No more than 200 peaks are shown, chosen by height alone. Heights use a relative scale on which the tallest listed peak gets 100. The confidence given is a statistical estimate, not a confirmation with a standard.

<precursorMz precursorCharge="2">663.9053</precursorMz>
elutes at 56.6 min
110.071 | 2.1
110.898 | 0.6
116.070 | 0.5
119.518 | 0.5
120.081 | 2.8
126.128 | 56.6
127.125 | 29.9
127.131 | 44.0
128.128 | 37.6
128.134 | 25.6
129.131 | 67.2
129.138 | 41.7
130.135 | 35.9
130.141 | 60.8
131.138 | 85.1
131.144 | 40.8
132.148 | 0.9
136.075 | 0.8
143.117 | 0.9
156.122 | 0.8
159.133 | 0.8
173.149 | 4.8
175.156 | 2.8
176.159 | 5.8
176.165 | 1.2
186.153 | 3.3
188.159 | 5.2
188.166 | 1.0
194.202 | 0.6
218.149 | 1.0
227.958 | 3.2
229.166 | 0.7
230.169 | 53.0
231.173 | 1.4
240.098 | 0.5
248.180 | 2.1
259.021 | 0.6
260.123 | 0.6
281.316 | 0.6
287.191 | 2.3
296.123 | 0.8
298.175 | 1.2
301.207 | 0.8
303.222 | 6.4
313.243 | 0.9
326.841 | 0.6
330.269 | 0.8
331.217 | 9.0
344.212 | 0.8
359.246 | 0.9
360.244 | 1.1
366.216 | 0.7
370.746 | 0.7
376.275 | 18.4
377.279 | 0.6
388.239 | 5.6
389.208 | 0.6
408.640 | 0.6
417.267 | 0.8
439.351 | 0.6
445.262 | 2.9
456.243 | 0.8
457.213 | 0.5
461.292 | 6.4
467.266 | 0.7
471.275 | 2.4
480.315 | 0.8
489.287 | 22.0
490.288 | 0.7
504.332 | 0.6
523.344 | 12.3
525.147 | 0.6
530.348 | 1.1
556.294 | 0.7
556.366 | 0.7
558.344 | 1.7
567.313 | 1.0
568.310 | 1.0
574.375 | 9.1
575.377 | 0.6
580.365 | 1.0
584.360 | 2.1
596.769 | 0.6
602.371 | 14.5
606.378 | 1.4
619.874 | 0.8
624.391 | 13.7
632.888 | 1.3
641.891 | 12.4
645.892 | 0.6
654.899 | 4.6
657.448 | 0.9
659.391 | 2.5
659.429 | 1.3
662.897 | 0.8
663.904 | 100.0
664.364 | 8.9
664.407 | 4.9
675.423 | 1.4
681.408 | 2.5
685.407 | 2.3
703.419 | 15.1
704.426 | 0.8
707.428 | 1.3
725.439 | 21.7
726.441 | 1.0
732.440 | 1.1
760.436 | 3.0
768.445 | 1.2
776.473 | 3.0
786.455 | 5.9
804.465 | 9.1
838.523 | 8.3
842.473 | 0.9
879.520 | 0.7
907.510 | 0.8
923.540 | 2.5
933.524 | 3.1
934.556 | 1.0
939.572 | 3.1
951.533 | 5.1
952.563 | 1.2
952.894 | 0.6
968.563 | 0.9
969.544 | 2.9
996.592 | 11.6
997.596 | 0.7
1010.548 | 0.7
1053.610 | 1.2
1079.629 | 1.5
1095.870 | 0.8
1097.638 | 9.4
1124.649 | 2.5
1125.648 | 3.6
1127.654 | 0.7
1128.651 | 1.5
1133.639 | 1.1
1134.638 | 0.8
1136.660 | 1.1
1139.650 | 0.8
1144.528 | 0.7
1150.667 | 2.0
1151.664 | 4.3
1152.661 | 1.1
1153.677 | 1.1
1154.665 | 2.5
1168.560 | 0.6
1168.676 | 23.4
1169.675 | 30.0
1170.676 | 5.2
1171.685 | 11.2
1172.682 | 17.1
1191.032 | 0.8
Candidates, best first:
1. [TMT6plex]-TGTITTFK[TMT6plex]: 0.99
PTMs: a TMT 6/10/11-plex tag on the N-terminus and a TMT 6/10/11-plex tag on K8
Theoretical neutral mass: 1325.7960 Da
Mass error: -0.0 ppm
Matched intensity: 79%
Backbone bonds with an ion: 7 of 7
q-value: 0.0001
Neutral mass: 1325.796 Da
Residues whose order the peaks leave open: none
Fragment assignments: 120.081 (F immonium); 126.128 (reporter); 127.125 (reporter); 127.131 (reporter); 128.128 (reporter); 128.134 (reporter); 129.131 (reporter); 129.138 (reporter); 130.135 (reporter); 130.141 (reporter); 131.138 (reporter); 131.144 (reporter); 132.148 (reporter iso1); 230.169 (intact tag); 231.173 (intact tag iso1); 303.222 (a1); 331.217 (b1); 359.246 (y1-NH3); 360.244 (a2); 376.275 (y1); 377.279 (y1 iso1); 388.239 (b2); 461.292 (a3); 471.275 (b3-H2O); 489.287 (b3); 490.288 (b3 iso1); 523.344 (y2); 574.375 (a4); 575.377 (a4 iso1); 584.360 (b4-H2O); 602.371 (b4); 606.378 (y3-H2O); 624.391 (y3); 654.899 (precursor-H2O^2); 663.904 (precursor^2); 664.407 (precursor^2 iso1); 675.423 (a5); 685.407 (b5-H2O); 703.419 (b5); 704.426 (b5 iso1); 707.428 (y4-H2O); 725.439 (y4); 726.441 (y4 iso1); 776.473 (a6); 786.455 (b6-H2O); 804.465 (b6); 838.523 (y5); 923.540 (a7); 933.524 (b7-H2O); 939.572 (y6); 951.533 (b7); 996.592 (y7); 997.596 (y7 iso1)

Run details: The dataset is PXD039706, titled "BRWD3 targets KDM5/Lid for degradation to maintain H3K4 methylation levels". The sample was obtained from Drosophila melanogaster. Conditions of this sample: material: embryos; time: 18-24 h after egg laying; extract: anti-HA immunoprecipitation; mixed conditions: BRWD3-HA IP and Oregon-R control IP, 3 replicates each. Proteins were subjected to digestion with trypsin. MS2 spectra: HCD, acquired on Orbitrap Fusion.